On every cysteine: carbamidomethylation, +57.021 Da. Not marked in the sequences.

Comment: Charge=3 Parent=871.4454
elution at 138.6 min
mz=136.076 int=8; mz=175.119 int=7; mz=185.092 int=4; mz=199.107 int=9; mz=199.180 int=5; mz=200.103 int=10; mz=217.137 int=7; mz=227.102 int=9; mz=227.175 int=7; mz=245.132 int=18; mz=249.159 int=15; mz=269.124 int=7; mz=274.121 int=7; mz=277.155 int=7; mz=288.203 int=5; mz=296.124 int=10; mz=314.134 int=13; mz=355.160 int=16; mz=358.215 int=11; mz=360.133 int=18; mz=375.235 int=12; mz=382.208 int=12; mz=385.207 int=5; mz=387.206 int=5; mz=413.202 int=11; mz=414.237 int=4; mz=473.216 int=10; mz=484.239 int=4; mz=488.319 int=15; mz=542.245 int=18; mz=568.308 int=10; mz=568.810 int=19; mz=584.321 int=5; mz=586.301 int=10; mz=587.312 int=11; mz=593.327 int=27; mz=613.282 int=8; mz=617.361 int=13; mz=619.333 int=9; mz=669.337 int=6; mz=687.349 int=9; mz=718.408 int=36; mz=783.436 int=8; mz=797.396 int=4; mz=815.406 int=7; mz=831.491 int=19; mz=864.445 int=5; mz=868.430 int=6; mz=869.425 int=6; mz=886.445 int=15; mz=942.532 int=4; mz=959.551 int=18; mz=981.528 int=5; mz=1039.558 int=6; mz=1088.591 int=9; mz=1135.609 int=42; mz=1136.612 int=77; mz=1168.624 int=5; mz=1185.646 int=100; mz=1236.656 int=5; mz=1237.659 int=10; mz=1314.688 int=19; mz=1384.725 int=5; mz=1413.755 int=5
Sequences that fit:
1) AQCILTQAPSEVEPEQLTELSLR	near certain
Modified residues: only the fixed ones
Monoisotopic mass: 2611.3163 Da
Share of listed intensity explained: 62%
Bond coverage: 19 of 22
Measured neutral mass: 2611.314 Da
Order taken from the database: A1-Q2, P9-E11
Peak labels: 175.119 [y1]; 288.203 [y2]; 375.235 [y3]; 488.319 [y4]; 617.361 [y5]; 718.408 [y6]; 831.491 [y7]; 959.551 [y8]; 1088.591 [y9]; 1185.646 [y10]; 593.327 [y10 2+]; 1314.688 [y11]; 1413.755 [y12]; 200.103 [b2]; 360.133 [b3]; 473.216 [b4]; 586.301 [b5]; 687.349 [b6]; 815.406 [b7]; 886.445 [b8]; 942.532 [y8-NH3]; 1168.624 [y10-NH3]; 584.321 [y10-H2O 2+]; 669.337 [b6-H2O]; 797.396 [b7-H2O]; 868.430 [b8-H2O]; 869.425 [b8-NH3]; 185.092 [internal-PS]; 199.107 [internal-EP-CO]; 199.180 [internal-IL-CO]; 227.102 [internal-EP]; 227.175 [internal-IL]; 274.121 [internal-CI]; 296.124 [internal-PSE-H2O]; 314.134 [internal-PSE]; 355.160 [internal-PEQ]; 387.206 [internal-CIL]; 413.202 [internal-PSEV]; 414.237 [internal-LTQA]; 542.245 [internal-PSEVE]
Probably mixed in: MLLFTPGPTPVPESVR (2+), giving 245.132 [b2]; 358.215 [b3]; 587.312 [y5]; 783.436 [y7]; 981.528 [y9]; 1135.609 [y11]; 1236.656 [y12]

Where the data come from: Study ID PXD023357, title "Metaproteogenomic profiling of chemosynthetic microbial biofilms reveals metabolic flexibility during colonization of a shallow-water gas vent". Metaproteogenomic study of filamentous chemosynthetic microbial biofilms at a shallow-water CO2/H2S gas vent, comparing a young biofilm (grown 4 days on glass slides) with an established filament community on rocks. One sample of each stage was analysed by label-free metaproteomics, with metagenomes used for protein identification. Sample details: organism: microbial mat metagenome (Epsilon- and Gammaproteobacteria); material: filamentous microbial biofilm; setting: shallow-water marine gas vent, about 3 m depth; extract: total protein, Laemmli buffer and urea, in-gel trypsin digest; method: label-free nanoLC-MS/MS, C18, Q Exactive HF, data-dependent acquisition. The enzyme used for digestion was trypsin.